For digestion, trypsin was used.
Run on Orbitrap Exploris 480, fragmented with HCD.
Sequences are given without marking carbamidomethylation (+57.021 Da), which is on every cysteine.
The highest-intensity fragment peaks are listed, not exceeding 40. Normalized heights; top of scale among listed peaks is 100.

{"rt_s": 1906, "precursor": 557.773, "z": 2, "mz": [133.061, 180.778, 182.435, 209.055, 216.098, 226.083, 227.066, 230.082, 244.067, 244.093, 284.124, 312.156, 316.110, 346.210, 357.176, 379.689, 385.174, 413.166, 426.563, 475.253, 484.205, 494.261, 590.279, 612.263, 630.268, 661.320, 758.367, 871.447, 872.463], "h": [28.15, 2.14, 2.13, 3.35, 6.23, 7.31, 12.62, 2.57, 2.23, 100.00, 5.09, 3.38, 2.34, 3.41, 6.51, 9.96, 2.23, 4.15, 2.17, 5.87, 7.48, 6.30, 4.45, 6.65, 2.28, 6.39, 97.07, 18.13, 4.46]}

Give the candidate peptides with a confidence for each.
* DQLPADEAQK (confidence 0.99)

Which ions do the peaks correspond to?
216.10 a(2), 226.08 b(2)-H2O, 227.07 b(2)-NH3, 244.09 b(2), 284.12 int. PAD, 346.21 y(3), 357.18 b(3), 379.69 y(7)++, 413.17 int. PADE, 475.25 y(4), 484.21 int. PADEA, 590.28 y(5), 612.26 int. PADEAQ, 661.32 y(6), 758.37 y(7), 871.45 y(8)

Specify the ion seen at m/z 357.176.
That's b(3) at m/z 357.176, in other words the first 3 residues (DQL), charge 1+.

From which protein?
HSP70-2 (RvY_04263-1, A0A1D1UUL7, Ramazzottius varieornatus), residues 592 to 601; the same sequence is also encoded elsewhere (other genes: 1).

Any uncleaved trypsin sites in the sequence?
Zero missed sites.

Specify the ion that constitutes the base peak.
m/z 244.093 corresponds to b(2), i.e. the first 2 residues (DQ), charge 1+.